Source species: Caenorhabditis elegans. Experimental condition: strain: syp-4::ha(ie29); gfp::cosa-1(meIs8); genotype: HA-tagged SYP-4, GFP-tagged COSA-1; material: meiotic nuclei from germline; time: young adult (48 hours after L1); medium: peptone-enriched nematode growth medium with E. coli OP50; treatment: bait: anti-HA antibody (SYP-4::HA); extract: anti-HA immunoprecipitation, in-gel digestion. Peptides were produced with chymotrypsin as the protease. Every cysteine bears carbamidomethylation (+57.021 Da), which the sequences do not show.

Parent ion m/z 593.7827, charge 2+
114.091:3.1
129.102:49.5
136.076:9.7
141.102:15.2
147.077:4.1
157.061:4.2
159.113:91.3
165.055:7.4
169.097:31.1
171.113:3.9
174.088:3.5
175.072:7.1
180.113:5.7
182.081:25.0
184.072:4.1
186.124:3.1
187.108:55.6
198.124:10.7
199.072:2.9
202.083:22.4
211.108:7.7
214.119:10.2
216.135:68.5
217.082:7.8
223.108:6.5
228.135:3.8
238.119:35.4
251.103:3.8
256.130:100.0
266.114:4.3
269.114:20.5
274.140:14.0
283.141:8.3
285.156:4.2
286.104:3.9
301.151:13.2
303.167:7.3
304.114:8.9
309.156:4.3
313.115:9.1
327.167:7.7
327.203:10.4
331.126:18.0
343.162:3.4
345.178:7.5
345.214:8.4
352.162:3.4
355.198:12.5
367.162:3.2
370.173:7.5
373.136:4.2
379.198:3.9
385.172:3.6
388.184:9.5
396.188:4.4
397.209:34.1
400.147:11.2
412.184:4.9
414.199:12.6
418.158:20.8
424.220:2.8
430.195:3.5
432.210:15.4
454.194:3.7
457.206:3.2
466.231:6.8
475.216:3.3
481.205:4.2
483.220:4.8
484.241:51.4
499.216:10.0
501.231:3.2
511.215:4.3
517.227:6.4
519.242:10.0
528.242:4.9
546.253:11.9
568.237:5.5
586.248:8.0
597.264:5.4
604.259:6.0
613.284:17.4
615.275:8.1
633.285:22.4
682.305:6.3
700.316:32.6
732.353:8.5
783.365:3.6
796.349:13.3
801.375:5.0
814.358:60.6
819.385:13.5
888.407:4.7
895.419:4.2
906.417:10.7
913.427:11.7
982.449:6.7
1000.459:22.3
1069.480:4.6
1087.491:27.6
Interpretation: VSSVNSESKSY
Confidence in the match: confident, 99%
Competing matches: none
Modifications: none
Calculated monoisotopic mass: 1185.5513 Da
Precursor mass error: -0.4 ppm
Share of listed intensity explained: 71%
Bonds covered: 10 of 10
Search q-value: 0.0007
Protein's organism: Caenorhabditis elegans
Neutral mass: 1185.551 Da
Order not shown by the fragments: none
Fragment matches: 182.081 is y(1) | 269.114 is y(2) | 397.209 is y(3) | 484.241 is y(4) | 613.284 is y(5) | 700.316 is y(6) | 814.358 is y(7) | 913.427 is y(8) | 1000.459 is y(9) | 1087.491 is y(10) | 187.108 is b(2) | 274.140 is b(3) | 251.103 is y(2)-H2O | 379.198 is y(3)-H2O | 466.231 is y(4)-H2O | 682.305 is y(6)-H2O | 796.349 is y(7)-H2O | 895.419 is y(8)-H2O | 982.449 is y(9)-H2O | 1069.480 is y(10)-H2O | 169.097 is b(2)-H2O | 256.130 is b(3)-H2O | 355.198 is b(4)-H2O | 159.113 is a(2) | 147.077 is SS-CO internal | 157.061 is SS-H2O internal | 174.088 is NS-CO internal | 175.072 is SS internal | 184.072 is NS-H2O internal | 186.124 is VN-CO internal | 198.124 is SK-H2O internal | 199.072 is SE-H2O internal | 202.083 is NS internal | 214.119 is VN internal | 216.135 is SK internal | 217.082 is SE internal | 283.141 is SVN-H2O internal | 285.156 is SKS-H2O internal | 286.104 is SES-H2O internal | 301.151 is SVN internal | 303.167 is SKS internal | 304.114 is SES internal | 313.115 is NSE-H2O internal | 327.167 is ESK-H2O internal | 331.126 is NSE internal | 345.178 is ESK internal | 388.184 is SSVN internal | 418.158 is NSES internal | 430.195 is VNSE internal | 432.210 is SESK internal | 136.076 is Imm-Y